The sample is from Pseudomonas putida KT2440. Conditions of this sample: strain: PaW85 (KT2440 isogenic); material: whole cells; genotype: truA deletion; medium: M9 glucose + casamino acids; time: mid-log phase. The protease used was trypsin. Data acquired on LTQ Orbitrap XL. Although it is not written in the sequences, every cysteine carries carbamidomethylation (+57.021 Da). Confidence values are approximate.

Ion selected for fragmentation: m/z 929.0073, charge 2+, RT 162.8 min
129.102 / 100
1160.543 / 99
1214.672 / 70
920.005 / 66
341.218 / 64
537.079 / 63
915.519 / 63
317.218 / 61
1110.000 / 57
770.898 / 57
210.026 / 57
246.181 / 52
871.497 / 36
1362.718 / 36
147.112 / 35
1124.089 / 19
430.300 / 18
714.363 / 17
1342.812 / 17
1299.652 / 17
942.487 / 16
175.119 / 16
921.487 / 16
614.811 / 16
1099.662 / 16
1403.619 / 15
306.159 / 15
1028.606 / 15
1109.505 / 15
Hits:
1) DATGGLKDALTQGAQLAVK (confidence 75%)
2) DATGGLKDALTQGAQIAVK (confidence 25%)
The sequence fits with Ile and with Leu.
Precursor neutral mass: 1856.000 Da
What each peak is for the first candidate:
m/z 129.102: y1-18
m/z 1214.672: y12
m/z 920.005: p-18^2
m/z 915.519: y9
m/z 317.218: y3
m/z 770.898: b16^2
m/z 246.181: y2
m/z 871.497: y18^2
m/z 147.112: y1
m/z 430.300: y4
m/z 714.363: b15^2
m/z 1299.652: b14
m/z 942.487: b10
m/z 614.811: b13^2
m/z 1028.606: y10